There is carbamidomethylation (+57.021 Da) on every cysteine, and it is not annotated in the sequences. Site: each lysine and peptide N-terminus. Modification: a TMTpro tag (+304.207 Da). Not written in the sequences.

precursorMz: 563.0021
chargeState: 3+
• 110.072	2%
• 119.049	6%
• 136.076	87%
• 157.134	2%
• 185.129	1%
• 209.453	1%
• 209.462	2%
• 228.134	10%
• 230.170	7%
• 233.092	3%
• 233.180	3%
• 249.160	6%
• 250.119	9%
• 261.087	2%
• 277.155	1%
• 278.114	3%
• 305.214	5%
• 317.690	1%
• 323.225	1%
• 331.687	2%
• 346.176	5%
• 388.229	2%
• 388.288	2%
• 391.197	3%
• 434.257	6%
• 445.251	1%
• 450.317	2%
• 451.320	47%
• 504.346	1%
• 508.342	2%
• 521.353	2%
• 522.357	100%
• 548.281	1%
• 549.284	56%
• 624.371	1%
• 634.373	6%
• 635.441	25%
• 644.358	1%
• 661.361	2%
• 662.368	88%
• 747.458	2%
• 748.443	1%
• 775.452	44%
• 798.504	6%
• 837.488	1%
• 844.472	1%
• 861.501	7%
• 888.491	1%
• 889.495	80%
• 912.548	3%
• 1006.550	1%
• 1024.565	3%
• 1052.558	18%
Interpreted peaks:
ion	m/z
y1	451.320
y2	522.357
y3	635.441
y4	798.504
y5	912.548
b1	434.257
b2	549.284
b3	662.368
b4	775.452
b5	889.495
b6	1052.558
y2-H2O	504.346
b3-H2O	644.358
a3	634.373
a4	747.458
a5	861.501
a6	1024.565
int LA-CO	157.134
int LA	185.129
int LN	228.134
int YL-CO	249.160
int NY-CO	250.119
int YL	277.155
int NY	278.114
int LNY	391.197
immonium Y	136.076
tag ion	305.214
Proposed sequence: EDILNYLAK
Confidence: very high
Matched intensity: 92% | From protein: Dihydrolipoamide acetyltransferase component of pyruvate dehydrogenase complex (DBT, A0A9F2MVG4) | Residues: 205-213 | Precursor neutral mass: 1685.984 Da | Order taken from the database: none

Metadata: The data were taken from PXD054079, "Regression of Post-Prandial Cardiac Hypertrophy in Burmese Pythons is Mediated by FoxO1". The biological material was derived from Python bivittatus. Experimental condition: material: heart ventricle tissue; mixed: pooled feeding timepoints (TMT multiplex). Protein digestion was performed with trypsin. Acquisition instrument: Q Exactive HF-X. Note that fragments of known charge are reported as if singly charged.